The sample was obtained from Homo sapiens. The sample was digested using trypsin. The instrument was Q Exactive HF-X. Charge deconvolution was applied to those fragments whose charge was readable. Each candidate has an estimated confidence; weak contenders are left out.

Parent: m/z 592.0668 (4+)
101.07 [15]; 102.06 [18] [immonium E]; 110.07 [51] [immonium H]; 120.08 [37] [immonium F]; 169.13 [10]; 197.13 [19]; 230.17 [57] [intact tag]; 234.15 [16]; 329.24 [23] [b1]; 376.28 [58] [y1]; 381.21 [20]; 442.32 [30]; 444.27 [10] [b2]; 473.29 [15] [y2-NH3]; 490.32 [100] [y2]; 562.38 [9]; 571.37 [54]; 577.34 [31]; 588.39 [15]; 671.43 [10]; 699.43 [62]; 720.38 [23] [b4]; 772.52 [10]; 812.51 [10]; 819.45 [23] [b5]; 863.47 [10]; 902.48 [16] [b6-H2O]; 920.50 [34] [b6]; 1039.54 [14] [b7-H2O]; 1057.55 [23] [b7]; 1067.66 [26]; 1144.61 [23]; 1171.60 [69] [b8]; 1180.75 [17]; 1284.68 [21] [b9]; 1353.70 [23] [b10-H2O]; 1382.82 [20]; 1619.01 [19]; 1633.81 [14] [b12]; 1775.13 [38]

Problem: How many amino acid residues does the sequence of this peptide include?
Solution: 16 amino acid residues.

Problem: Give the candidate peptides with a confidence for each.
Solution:
  [TMT6plex]-VDEFVTHNLSFDEINK[TMT6plex] - 99%

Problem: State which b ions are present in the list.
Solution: b1, b2, b4, b5, b6, b7, b8, b9 and b12.

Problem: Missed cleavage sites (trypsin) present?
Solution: No.

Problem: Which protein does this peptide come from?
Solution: Alcohol dehydrogenase class-3 (ADH5, P11766), residues 342 to 357.